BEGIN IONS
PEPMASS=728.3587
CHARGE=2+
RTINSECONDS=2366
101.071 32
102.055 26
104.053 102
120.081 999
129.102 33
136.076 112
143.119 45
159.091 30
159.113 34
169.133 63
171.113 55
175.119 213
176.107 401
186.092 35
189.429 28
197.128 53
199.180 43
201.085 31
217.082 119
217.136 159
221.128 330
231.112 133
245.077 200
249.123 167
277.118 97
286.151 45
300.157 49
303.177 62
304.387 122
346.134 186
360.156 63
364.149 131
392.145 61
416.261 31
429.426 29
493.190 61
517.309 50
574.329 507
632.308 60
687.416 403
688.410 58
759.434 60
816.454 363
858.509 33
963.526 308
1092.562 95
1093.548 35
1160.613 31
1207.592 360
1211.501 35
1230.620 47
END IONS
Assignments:
175.12 → y1
303.18 → y2
416.26 → y3
517.31 → y4
574.33 → y5
687.42 → y6
816.45 → y7
963.53 → y8
1092.56 → y9
1207.59 → y10
249.12 → b2
364.15 → b3
493.19 → b4
286.15 → y2-NH3
231.11 → b2-H2O
221.13 → a2
143.12 → int LG-CO
171.11 → int LG
217.08 → int TD
245.08 → int DE
277.12 → int EF
300.16 → int ELG
392.15 → int DEF
101.07 → immonium Q
102.06 → immonium E
120.08 → immonium F
ID: FTDEFELGTIQR [near certain]
Mods: none | Chemical formula: C65H98N16O22 | Error: -0.9 ppm | Explained intensity: 72% | Bonds covered: 10 of 11 | From protein: Uncharacterized protein (PCOR1329_LOCUS77183, A0ABN9XN97) | Protein positions: 262-273 | Order not shown by the fragments: F1-T2

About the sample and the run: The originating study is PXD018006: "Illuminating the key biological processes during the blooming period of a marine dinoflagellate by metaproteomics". Sample from Prorocentrum donghaiense. The sample: material: cells (field phytoplankton); setting: coastal sea, dinoflagellate bloom area; extract: tryptic peptides, high-pH reversed-phase fraction. Proteolytic enzyme: trypsin. MS2 spectra: HCD, acquired on Q Exactive HF.